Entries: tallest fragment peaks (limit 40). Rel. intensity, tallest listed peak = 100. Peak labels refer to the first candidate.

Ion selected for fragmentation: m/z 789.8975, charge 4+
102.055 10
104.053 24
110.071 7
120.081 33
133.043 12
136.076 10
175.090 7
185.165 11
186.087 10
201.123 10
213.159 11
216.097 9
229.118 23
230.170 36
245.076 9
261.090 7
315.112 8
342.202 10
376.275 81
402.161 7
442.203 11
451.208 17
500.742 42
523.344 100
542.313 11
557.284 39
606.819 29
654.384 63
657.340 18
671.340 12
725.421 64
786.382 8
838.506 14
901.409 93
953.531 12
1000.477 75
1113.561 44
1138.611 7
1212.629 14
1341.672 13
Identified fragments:
| m/z | ion |
|---|---|
| 376.275 | y1 |
| 523.344 | y2 |
| 654.384 | y3 |
| 725.421 | y4 |
| 838.506 | y5 |
| 953.531 | y6 |
| 1138.611 | y8 |
| 542.313 | b4 |
| 657.340 | b5 |
| 786.382 | b6 |
| 901.409 | b7 |
| 1000.477 | b8 |
| 1113.561 | b9 |
| 1212.629 | b10 |
| 1341.672 | b11 |
| 185.165 | internal VL-CO |
| 186.087 | internal NA |
| 201.123 | internal VE-CO |
| 213.159 | internal VL |
| 216.097 | internal TN |
| 229.118 | internal VE |
| 245.076 | internal DE |
| 261.090 | internal EM |
| 342.202 | internal LVE |
| 402.161 | internal TNAD |
| 102.055 | immonium E |
| 104.053 | immonium M |
| 120.081 | immonium F |
| 133.043 | immonium C(cam) |
| 230.170 | tag ion |
Sequences that fit:
1. [+229.1629]-GPGTDEDVLVEMLC[+57.0215]TATNADIAMFK[+229.1629] (prob. 0.99)
Mods: a TMT 6/10/11-plex tag on the N-terminus, carbamidomethylation on C14 and a TMT 6/10/11-plex tag on K25
Mass error: +0.5 ppm
Bond coverage: 15 of 24
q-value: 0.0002
Taxon: Oreochromis niloticus
Residues whose order the peaks leave open: G1-T4, M12-T17, N18-A19

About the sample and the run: Sample origin: Oreochromis niloticus niloticus. Cleaved with trypsin. Mass spectrometer Q Exactive, fragmentation HCD.